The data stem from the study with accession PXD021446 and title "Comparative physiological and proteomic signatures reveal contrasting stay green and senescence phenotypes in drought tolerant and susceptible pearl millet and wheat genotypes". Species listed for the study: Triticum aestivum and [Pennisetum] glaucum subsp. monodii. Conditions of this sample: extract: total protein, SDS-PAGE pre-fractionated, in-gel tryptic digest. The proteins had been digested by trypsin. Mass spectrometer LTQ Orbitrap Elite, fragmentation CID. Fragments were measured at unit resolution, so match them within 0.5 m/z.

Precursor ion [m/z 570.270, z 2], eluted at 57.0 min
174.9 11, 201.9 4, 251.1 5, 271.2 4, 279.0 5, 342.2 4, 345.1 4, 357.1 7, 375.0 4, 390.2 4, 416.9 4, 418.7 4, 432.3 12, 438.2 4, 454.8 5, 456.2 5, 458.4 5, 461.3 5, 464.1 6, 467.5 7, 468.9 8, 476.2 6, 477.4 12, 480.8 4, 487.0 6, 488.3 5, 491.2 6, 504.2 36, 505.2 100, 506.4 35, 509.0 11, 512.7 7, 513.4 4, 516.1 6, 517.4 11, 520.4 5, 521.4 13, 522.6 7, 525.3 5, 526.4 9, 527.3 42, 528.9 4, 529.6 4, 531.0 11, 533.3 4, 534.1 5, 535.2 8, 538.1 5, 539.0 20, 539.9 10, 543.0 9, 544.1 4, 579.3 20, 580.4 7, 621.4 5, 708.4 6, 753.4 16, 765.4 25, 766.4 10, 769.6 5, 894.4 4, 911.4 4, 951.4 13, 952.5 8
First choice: STGEGEFSAVR [0.99]
PTMs: none | Formula: C47H74N14O19 | Calculated monoisotopic mass: 1138.5255 Da | Explained intensity: 17% | Order not fixed by the main ion series: S1-T2, G5-E6, S8-R11
Peak assignments: b4-H2O (357.1); y4 (432.3); y9++ (476.2); y5 (579.3); y5 isotope (580.4); y7 (765.4); y7 isotope (766.4); y8 (894.4); y9 (951.4); y9 isotope (952.5)